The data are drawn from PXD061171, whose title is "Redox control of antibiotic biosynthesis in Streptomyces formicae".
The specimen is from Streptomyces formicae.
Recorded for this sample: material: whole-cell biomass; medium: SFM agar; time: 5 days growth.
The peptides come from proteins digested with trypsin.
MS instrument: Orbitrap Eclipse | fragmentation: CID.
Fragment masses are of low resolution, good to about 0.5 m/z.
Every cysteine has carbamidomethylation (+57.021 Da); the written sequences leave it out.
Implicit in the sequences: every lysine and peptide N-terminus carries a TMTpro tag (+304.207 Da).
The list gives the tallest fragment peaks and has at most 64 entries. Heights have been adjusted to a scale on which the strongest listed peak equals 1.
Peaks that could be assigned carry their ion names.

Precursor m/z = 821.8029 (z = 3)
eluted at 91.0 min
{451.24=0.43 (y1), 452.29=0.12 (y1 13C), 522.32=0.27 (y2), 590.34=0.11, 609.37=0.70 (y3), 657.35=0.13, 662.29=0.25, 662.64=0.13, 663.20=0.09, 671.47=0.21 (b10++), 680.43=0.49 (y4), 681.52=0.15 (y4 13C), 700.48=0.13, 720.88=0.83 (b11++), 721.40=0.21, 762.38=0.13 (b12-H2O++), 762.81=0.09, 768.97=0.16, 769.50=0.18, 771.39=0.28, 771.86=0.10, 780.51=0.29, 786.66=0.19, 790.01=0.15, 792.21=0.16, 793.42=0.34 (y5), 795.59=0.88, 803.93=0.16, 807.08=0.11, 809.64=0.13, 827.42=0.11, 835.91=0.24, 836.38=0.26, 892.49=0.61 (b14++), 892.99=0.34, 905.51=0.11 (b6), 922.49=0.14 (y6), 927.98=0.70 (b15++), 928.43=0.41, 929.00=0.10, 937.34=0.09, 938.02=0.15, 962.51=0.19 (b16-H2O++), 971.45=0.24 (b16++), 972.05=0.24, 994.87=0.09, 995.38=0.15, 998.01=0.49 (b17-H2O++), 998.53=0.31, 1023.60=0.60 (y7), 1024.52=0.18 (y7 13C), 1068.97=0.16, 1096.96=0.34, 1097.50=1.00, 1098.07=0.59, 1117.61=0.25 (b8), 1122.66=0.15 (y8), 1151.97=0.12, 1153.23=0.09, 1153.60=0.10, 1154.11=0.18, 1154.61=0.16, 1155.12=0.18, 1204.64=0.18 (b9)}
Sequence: ETAGIEIVSHVTELASAK [almost certain, 99%]
Mods: only the fixed ones
Chemical formula: C96[13C]14H185N23[15N]4O35
Mass error: -0.4 ppm
Share of listed intensity explained: 45%
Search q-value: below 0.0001
Organism: Streptomyces formicae
Measured neutral mass: 2462.387 Da
Order taken from the database: E1-E6, I7-V8